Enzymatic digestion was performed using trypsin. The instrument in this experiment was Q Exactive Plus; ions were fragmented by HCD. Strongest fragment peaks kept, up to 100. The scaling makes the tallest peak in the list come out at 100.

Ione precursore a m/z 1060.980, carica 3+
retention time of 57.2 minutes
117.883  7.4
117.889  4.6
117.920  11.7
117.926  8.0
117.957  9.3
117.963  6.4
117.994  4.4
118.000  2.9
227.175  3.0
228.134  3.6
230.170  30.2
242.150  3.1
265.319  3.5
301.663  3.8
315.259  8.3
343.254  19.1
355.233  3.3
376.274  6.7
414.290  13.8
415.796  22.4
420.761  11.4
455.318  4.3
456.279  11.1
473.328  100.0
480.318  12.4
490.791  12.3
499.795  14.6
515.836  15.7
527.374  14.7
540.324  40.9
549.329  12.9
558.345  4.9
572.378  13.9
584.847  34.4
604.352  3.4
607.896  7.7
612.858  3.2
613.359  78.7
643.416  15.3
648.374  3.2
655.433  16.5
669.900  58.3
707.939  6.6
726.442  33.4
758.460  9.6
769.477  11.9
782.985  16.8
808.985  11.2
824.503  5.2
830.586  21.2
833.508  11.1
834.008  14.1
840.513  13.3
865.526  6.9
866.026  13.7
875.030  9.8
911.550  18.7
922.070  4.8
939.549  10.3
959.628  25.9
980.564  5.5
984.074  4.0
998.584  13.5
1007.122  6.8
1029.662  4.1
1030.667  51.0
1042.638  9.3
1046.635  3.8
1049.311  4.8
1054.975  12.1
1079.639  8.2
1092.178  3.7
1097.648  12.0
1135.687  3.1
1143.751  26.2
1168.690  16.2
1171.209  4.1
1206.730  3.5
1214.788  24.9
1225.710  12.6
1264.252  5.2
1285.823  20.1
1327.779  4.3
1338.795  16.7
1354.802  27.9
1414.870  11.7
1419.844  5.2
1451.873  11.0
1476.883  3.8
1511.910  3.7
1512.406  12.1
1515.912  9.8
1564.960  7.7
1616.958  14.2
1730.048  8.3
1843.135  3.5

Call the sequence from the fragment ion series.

Charge 3+ and m/z 1060.980 put the neutral mass of the precursor at 3179.918 Da.

y series, read from the C-terminus, beginning at water plus a proton (19.018):
y1 376.274: +357.256 = K(+229.16)
y2 473.328: +97.054 = P
y3 830.586: +357.258 = K(+229.16)
y4 959.628: +129.042 = E
y5 1030.667: +71.039 = A
y6 1143.751: +113.084 = L/I
y7 1214.788: +71.037 = A
y8 1285.823: +71.035 = A
y9 1414.870: +129.047 = E
y10 1515.912: +101.042 = T
y11 1616.958: +101.046 = T
y12 1730.048: +113.090 = L/I
y13 1843.135: +113.087 = L/I
Mass difference, last y ion to MH+: 1337.79 = a stretch that the mass alone does not identify

Here is the b series, read from the N-terminus and starting from a proton (1.007):
b1 343.254: +342.247 = L/I with the terminal +229.16
b2 414.290: +71.036 = A
b3 527.374: +113.084 = L/I
b4 655.433: +128.059 = Q
b5 769.477: +114.044 = N
b6 840.513: +71.036 = A
b7 911.550: +71.037 = A
b8 998.584: +87.034 = S
b9 1097.648: +99.064 = V
b10 1168.690: +71.042 = A
b11 1225.710: +57.020 = G
b12 1338.795: +113.085 = L/I
b13 1451.873: +113.078 = L/I
b14 1564.960: +113.087 = L/I

Matched to [TMT6plex]-IALQNAASVAGLLLTTEAAIAEK[TMT6plex]PK[TMT6plex], 3179.910 Da calc. These steps cannot tell L from I.

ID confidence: 99%
Fragment annotation: 227.175 internal LL; 228.134 internal VAG; 230.170 tag ion; 242.150 internal LQ; 315.259 a1; 343.254 b1; 355.233 internal AGLL; 376.274 y1; 414.290 b2; 415.796 y3++; 455.318 y2-H2O; 473.328 y2; 480.318 y4++; 515.836 y5++; 527.374 b3; 558.345 internal AEK[TMT6plex]; 572.378 y6++; 607.896 y7++; 643.416 y8++; 655.433 b4; 707.939 y9++; 758.460 y10++; 769.477 b5; 808.985 y11++; 830.586 y3; 840.513 b6; 865.526 y12++; 866.026 y12++ M+1; 911.550 b7; 922.070 y13++; 959.628 y4; 980.564 b8-H2O; 998.584 b8; 1007.122 y15++; 1030.667 y5; 1042.638 y16++; 1054.975 p-H2O+++; 1079.639 b9-H2O; 1092.178 y17++; 1097.648 b9; 1135.687 y18++; 1143.751 y6; 1168.690 b10; 1171.209 y19++; 1206.730 y20++; 1214.788 y7; 1225.710 b11; 1285.823 y8; 1327.779 y22++; 1338.795 b12; 1354.802 b23++; 1414.870 y9; 1419.844 y24++; 1451.873 b13; 1515.912 y10; 1564.960 b14; 1616.958 y11; 1730.048 y12; 1843.135 y13